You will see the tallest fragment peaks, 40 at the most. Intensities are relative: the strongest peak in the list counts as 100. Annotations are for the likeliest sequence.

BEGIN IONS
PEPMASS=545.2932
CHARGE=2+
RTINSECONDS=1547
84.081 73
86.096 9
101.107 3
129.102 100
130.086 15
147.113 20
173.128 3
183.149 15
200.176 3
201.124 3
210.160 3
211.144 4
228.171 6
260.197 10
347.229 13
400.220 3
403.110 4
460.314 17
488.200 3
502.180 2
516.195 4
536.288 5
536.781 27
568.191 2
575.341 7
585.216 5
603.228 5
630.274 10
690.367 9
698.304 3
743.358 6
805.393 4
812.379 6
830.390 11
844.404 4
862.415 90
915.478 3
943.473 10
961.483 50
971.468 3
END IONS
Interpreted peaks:
147.113 → y1+
260.197 → y2+
347.229 → y3+
460.314 → y4+
575.341 → y5+
690.367 → y6+
805.393 → y7+
862.415 → y8+
961.483 → y9+
228.171 → b2+
400.220 → b4+
630.274 → b6+
743.358 → b7+
830.390 → b8+
943.473 → b9+
129.102 → y1-H2O+
130.086 → y1-NH3+
844.404 → y8-H2O+
210.160 → b2-H2O+
211.144 → b2-NH3+
812.379 → b8-H2O+
101.107 → a1+
200.176 → a2+
915.478 → a9+
536.288 → p-H2O++
536.781 → p-NH3++
173.128 → internal LS-CO
201.124 → internal LS
403.110 → internal GDDD
84.081 → immonium K-NH3
86.096 → immonium L/I
Sequence: KVGDDDLSLK (confidence 99%)
Formula: C46H80N12O18
Theoretical neutral mass: 1088.5714 Da
Precursor error: +0.5 ppm
Cleavages seen: 9 of 9
Protein match: NAD(P)-binding domain-containing protein (KIW84_041239, A0A9D4X7J3)
Species: Pisum sativum
Neutral mass: 1088.572 Da
Residues the ladder does not order: none

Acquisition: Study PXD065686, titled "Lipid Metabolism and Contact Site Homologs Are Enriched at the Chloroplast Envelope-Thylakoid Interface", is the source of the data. Sampled organism(s): Lathyrus oleraceus. Sample conditions: material: chloroplast membrane fraction; extract: sucrose gradient membrane fraction, in-gel tryptic digest. The proteins had been digested by trypsin. The instrument was Orbitrap Eclipse.